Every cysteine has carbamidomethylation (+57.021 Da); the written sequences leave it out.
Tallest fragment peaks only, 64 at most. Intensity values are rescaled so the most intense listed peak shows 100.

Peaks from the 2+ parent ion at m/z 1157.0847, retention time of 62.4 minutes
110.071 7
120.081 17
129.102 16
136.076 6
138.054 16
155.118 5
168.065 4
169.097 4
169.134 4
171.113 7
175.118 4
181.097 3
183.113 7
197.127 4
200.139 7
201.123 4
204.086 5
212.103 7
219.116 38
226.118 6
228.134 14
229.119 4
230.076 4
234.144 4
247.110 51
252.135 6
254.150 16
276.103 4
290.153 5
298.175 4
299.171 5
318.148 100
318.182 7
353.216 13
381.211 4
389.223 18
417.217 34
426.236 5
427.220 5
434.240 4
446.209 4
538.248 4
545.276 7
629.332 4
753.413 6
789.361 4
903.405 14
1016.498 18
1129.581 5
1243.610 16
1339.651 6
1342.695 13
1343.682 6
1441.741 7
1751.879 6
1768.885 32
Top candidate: M(+15.99)VAVQPTEVVNILNCFTFSK [99%]
PTMs: oxidation on M1
Precursor error: +0.2 ppm
Backbone bonds with an ion: 14 of 19
Measured neutral mass: 2312.155 Da
Assignments:
* 120.081 = F immonium
* 129.102 = y1-H2O
* 171.113 = VA internal
* 183.113 = b2-CH4SO
* 200.139 = VQ-CO internal
* 201.123 = EV-CO internal
* 219.116 = a2
* 226.118 = QP internal
* 228.134 = VQ internal
* 229.119 = EV internal
* 234.144 = y2
* 247.110 = b2
* 254.150 = b3-CH4SO
* 290.153 = a3
* 299.171 = AVQ internal
* 318.148 = b3
* 353.216 = b4-CH4SO
* 381.211 = y3
* 389.223 = a4
* 417.217 = b4
* 426.236 = VQPT internal
* 427.220 = PTEV internal
* 545.276 = b5
* 629.332 = y5
* 789.361 = y6
* 903.405 = y7
* 1016.498 = y8
* 1129.581 = y9
* 1243.610 = y10
* 1342.695 = y11
* 1441.741 = y12
* 1751.879 = y15-NH3
* 1768.885 = y15

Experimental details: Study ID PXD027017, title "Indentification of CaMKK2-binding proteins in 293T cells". Sample: Homo sapiens. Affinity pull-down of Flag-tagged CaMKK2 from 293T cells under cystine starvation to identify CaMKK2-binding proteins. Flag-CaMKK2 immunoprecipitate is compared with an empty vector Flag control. Digestion: trypsin. How were the spectra acquired? On Q Exactive, using HCD.